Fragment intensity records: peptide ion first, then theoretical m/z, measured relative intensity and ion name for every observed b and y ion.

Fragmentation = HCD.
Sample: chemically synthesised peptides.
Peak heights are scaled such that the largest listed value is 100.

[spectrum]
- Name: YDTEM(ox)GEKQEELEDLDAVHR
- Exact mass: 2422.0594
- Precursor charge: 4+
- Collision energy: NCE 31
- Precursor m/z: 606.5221
156.59 = 3 "y(2) 2+"
175.12 = 26 "y(1)"
206.13 = 3 "y(3) 2+"
241.65 = 11 "y(4) 2+"
279.10 = 39 "b(2)"
299.16 = 8 "y(5) 2+"
312.18 = 32 "y(2)"
355.70 = 15 "y(6) 2+"
380.15 = 6 "b(3)"
411.25 = 26 "y(3)"
413.21 = 10 "y(7) 2+"
477.74 = 6 "y(8) 2+"
482.28 = 55 "y(4)"
509.19 = 3 "b(4)"
534.28 = 8 "y(9) 2+"
589.96 = 4 "y(15) 3+"
597.31 = 100 "y(5)"
598.80 = 10 "y(10) 2+"
678.77 = 7 "b(11) 2+"
710.39 = 32 "y(6)"
715.66 = 19 "y(18) 3+"
735.31 = 3 "b(12) 2+"
754.01 = 14 "y(19) 3+"
791.40 = 10 "y(13) 2+"
825.42 = 55 "y(7)"
857.34 = 3 "b(14) 2+"
884.43 = 10 "y(15) 2+"
954.46 = 33 "y(8)"
957.95 = 13 "y(16) 2+"
1067.55 = 12 "y(9)"

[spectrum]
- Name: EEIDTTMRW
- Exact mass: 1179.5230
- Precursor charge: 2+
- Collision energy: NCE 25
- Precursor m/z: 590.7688
205.10 = 10 "y(1)"
259.09 = 46 "b(2)"
361.20 = 14 "y(2)"
372.18 = 5 "b(3)"
461.73 = 10 "y(7) 2+"
487.20 = 2 "b(4)"
492.24 = 21 "y(3)"
588.25 = 1 "b(5)"
593.29 = 45 "y(4)"
694.33 = 52 "y(5)"
809.36 = 100 "y(6)"
922.45 = 49 "y(7)"
976.44 = 3 "b(8)"
1051.49 = 2 "y(8)"

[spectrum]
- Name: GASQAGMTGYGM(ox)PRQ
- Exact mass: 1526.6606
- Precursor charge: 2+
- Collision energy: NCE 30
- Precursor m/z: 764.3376
129.07 = 15 "b(2)"
147.08 = 12 "y(1)"
216.10 = 45 "b(3)"
344.16 = 11 "b(4)"
400.23 = 50 "y(3)"
415.19 = 16 "b(5)"
547.27 = 9 "y(4)"
604.29 = 41 "y(5)"
767.35 = 15 "y(6)"
824.37 = 76 "y(7)"
925.42 = 88 "y(8)"
1056.46 = 24 "y(9)"
1113.48 = 100 "y(10)"
1184.52 = 52 "y(11)"

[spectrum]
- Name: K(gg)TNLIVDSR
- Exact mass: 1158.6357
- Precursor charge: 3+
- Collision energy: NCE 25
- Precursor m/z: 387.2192
175.12 = 5 "y(1)"
238.63 = 6 "y(4) 2+"
262.15 = 72 "y(2)"
286.16 = 1 "b(4) 2+"
295.17 = 1 "y(5) 2+"
344.19 = 5 "b(2)"
377.18 = 33 "y(3)"
458.24 = 29 "b(3)"
476.25 = 100 "y(4)"
571.32 = 78 "b(4)"
589.33 = 23 "y(5)"
684.40 = 11 "b(5)"
702.41 = 3 "y(6)"

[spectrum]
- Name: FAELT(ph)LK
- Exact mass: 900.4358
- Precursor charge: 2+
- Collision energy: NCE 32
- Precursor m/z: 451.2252
147.11 = 37 "y(1)"
219.11 = 100 "b(2)"
260.20 = 48 "y(2)"
348.16 = 13 "b(3)"
441.21 = 5 "y(3)"
554.29 = 8 "y(4)"
683.34 = 26 "y(5)"
754.37 = 69 "y(6)"

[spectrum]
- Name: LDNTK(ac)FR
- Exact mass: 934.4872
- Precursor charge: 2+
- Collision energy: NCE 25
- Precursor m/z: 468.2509
175.12 = 9 "y(1)"
229.12 = 48 "b(2)"
297.17 = 1 "y(4) 2+"
322.19 = 26 "y(2)"
343.16 = 7 "b(3)"
354.20 = 11 "y(5) 2+"
411.71 = 2 "y(6) 2+"
444.21 = 4 "b(4)"
492.29 = 31 "y(3)"
593.34 = 33 "y(4)"
614.31 = 2 "b(5)"
707.38 = 100 "y(5)"
822.41 = 78 "y(6)"

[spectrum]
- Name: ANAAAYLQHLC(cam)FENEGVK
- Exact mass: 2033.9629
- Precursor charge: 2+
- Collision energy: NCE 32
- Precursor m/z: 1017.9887
147.11 = 37 "y(1)"
186.09 = 54 "b(2)"
246.18 = 12 "y(2)"
257.12 = 100 "b(3)"
303.20 = 48 "y(3)"
328.16 = 66 "b(4)"
399.20 = 43 "b(5)"
432.25 = 16 "y(4)"
546.29 = 28 "y(5)"
562.26 = 31 "b(6)"
616.79 = 13 "y(10) 2+"
675.33 = 29 "y(6)"
680.82 = 5 "y(11) 2+"
737.36 = 8 "y(12) 2+"
803.40 = 7 "b(8)"
818.89 = 17 "y(13) 2+"
822.40 = 21 "y(7)"
854.41 = 15 "y(14) 2+"
866.89 = 3 "b(15) 2+"
889.93 = 12 "y(15) 2+"
925.45 = 11 "y(16) 2+"
940.46 = 23 "b(9)"
982.43 = 52 "y(8)"
1053.55 = 16 "b(10)"
1095.51 = 44 "y(9)"
1213.58 = 10 "b(11)"
1232.57 = 62 "y(10)"
1360.63 = 31 "y(11)"
1473.72 = 30 "y(12)"
1489.69 = 8 "b(13)"
1603.73 = 4 "b(14)"
1636.78 = 17 "y(13)"
1707.82 = 10 "y(14)"
1732.77 = 4 "b(15)"
1778.85 = 2 "y(15)"
1789.80 = 4 "b(16)"

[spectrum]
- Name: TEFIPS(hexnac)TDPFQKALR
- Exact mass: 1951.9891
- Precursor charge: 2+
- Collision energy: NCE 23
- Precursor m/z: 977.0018
231.10 = 12 "b(2)"
359.24 = 3 "y(3)"
378.17 = 100 "b(3)"
491.25 = 56 "b(4)"
731.88 = 92 "y(11) 2+"
788.42 = 24 "y(12) 2+"
859.51 = 47 "y(7)"
861.96 = 22 "y(13) 2+"
1462.75 = 86 "y(11)"

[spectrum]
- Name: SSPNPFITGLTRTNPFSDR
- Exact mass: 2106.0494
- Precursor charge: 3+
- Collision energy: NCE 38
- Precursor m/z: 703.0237
175.07 = 4 "b(2)"
175.12 = 25 "y(1)"
377.18 = 1 "y(3)"
547.27 = 3 "y(9) 2+"
603.81 = 2 "y(10) 2+"
621.30 = 6 "y(5)"
632.33 = 14 "y(11) 2+"
682.85 = 39 "y(12) 2+"
735.34 = 3 "y(6)"
739.39 = 29 "y(13) 2+"
812.93 = 19 "y(14) 2+"
836.39 = 4 "y(7)"
861.45 = 100 "y(15) 2+"
918.47 = 14 "y(16) 2+"
967.00 = 14 "y(17) 2+"

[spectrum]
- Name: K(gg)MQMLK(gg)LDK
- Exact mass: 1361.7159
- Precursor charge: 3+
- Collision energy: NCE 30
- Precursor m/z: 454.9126
147.11 = 28 "y(1)"
251.63 = 3 "b(3) 2+"
262.14 = 48 "y(2)"
309.18 = 3 "y(4) 2+"
365.73 = 8 "y(5) 2+"
374.19 = 27 "b(2)"
375.22 = 57 "y(3)"
431.25 = 5 "y(6) 2+"
494.76 = 3 "b(6) 2+"
495.28 = 2 "y(7) 2+"
502.24 = 52 "b(3)"
560.80 = 2 "y(8) 2+"
617.36 = 100 "y(4)"
633.28 = 33 "b(4)"
730.45 = 43 "y(5)"
746.37 = 11 "b(5)"
861.49 = 27 "y(6)"
988.51 = 2 "b(6)"
989.54 = 6 "y(7)"
1120.59 = 3 "y(8)"

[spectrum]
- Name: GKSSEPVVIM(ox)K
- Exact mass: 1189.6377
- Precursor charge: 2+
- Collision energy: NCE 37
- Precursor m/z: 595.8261
147.11 = 61 "y(1)"
186.12 = 70 "b(2)"
273.16 = 28 "b(3)"
294.15 = 100 "y(2)"
351.71 = 5 "y(6) 2+"
360.19 = 54 "b(4)"
392.71 = 8 "b(8) 2+"
407.23 = 79 "y(3)"
489.23 = 52 "b(5)"
506.30 = 31 "y(4)"
586.28 = 9 "b(6)"
685.35 = 47 "b(7)"
702.42 = 78 "y(6)"
784.42 = 56 "b(8)"
831.46 = 6 "y(7)"
897.50 = 15 "b(9)"
918.50 = 31 "y(8)"

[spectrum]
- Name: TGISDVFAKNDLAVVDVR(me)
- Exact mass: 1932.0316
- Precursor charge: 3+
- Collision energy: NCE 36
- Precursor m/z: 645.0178
159.08 = 10 "b(2)"
189.13 = 10 "y(1)"
272.16 = 6 "b(3)"
288.20 = 100 "y(2)"
359.19 = 3 "b(4)"
403.23 = 9 "y(3)"
474.22 = 3 "b(5)"
502.30 = 14 "y(4)"
571.83 = 4 "y(10) 2+"
573.29 = 2 "b(6)"
574.78 = 2 "b(11) 2+"
601.37 = 19 "y(5)"
607.35 = 3 "y(11) 2+"
672.40 = 28 "y(6)"
680.88 = 3 "y(12) 2+"
730.42 = 2 "y(13) 2+"
785.49 = 10 "y(7)"
787.93 = 1 "y(14) 2+"
791.39 = 2 "b(8)"
823.43 = 1 "b(16) 2+"
831.45 = 4 "y(15) 2+"
900.51 = 8 "y(8)"
916.50 = 2 "y(17) 2+"
1014.56 = 18 "y(9)"
1142.65 = 7 "y(10)"
1148.56 = 4 "b(11)"
1213.69 = 5 "y(11)"
1360.76 = 2 "y(12)"